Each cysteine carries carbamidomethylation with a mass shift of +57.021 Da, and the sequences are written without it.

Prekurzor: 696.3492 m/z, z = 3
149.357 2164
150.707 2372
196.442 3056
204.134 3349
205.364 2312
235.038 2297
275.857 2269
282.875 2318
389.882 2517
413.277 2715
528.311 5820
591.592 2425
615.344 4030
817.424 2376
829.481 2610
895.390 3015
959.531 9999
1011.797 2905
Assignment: DKPSYDEIFYTLSPINGK
How sure: 60%
Precursor neutral mass: 2086.026 Da
Marked peaks: 204.134 (y2), 528.311 (y5), 615.344 (y6), 829.481 (y8)

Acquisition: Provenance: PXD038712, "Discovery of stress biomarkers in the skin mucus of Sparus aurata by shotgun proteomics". Species of origin: Sparus aurata. The peptides result from digestion with trypsin. Acquired on Q Exactive.